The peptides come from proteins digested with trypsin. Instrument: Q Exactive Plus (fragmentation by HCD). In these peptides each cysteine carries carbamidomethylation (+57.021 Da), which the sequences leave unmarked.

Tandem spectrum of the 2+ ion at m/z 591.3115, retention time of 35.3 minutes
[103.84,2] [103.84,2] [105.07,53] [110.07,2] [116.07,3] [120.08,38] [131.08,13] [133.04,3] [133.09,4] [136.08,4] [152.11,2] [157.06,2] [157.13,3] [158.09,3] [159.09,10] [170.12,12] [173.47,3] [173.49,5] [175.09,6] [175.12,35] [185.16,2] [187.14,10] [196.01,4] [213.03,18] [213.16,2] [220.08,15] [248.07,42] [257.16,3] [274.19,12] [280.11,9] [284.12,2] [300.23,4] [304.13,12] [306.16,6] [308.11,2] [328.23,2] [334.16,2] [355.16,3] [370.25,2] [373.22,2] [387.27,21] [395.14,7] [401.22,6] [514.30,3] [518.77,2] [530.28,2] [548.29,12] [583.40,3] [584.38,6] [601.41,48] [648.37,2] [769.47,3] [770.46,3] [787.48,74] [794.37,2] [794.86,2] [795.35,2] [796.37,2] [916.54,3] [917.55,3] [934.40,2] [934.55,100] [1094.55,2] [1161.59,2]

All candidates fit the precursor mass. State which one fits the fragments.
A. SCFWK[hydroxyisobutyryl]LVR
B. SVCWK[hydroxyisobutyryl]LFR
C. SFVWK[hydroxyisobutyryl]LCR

A, namely SCFWK[hydroxyisobutyryl]LVR.

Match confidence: 90%
Identified fragments:
175.12	y1
274.19	y2
387.27	y3
601.41	y4
787.48	y5
934.55	y6
248.07	b2
395.14	b3
795.35	b5
158.09	y1-NH3
257.16	y2-NH3
370.25	y3-NH3
583.40	y4-H2O
584.38	y4-NH3
770.46	y5-NH3
220.08	a2
185.16	internal LV-CO
213.16	internal LV
280.11	internal CF-CO
300.23	internal K[hydroxyisobutyryl]L-CO
306.16	internal FW-CO
308.11	internal CF
328.23	internal K[hydroxyisobutyryl]L
334.16	internal FW
373.22	internal WK[hydroxyisobutyryl]-CO
401.22	internal WK[hydroxyisobutyryl]
514.30	internal WK[hydroxyisobutyryl]L
548.29	internal FWK[hydroxyisobutyryl]
120.08	immonium F
133.04	immonium C(cam)
159.09	immonium W